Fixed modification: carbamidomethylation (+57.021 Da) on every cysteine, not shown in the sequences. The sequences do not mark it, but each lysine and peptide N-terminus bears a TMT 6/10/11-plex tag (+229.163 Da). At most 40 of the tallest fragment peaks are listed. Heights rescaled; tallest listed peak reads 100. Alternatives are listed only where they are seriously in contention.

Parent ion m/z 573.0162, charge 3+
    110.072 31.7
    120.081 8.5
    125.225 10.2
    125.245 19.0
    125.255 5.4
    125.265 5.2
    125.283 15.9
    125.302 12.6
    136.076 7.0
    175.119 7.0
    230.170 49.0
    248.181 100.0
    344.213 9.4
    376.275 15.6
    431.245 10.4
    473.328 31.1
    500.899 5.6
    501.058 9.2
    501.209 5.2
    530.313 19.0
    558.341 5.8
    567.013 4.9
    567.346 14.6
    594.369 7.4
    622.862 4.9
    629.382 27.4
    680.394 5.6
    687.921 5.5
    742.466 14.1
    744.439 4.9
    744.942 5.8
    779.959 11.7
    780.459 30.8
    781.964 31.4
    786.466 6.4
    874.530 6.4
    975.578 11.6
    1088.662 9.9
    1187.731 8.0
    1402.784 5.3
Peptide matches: {"NSVVLTASSRPK": "confident"}
Error: -1.9 ppm
Backbone bonds with an ion: 8 of 11
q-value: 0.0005
Measured neutral mass: 1716.027 Da
Residues the ladder does not order: A7-R10
Annotation: cleaved tag 230.170 | y2 473.328 | b4 629.382 | b3 530.313 | y1 376.275 | precursor-NH3^3+ 567.346 | b5 742.466 | y7 975.578 | b2 431.245 | y8 1088.662 | b1 344.213 | y9 1187.731 | y9^2+ 594.369 | y5-NH3 786.466 | y6 874.530 | precursor-H2O^3+ 567.013 | b10^2+ 622.862

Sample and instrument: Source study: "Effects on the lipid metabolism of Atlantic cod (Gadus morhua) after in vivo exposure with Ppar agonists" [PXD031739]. Derived from Gadus morhua. The sample: material: liver. The proteins had been digested by trypsin. Fragmentation was carried out by HCD, with Q Exactive as the instrument.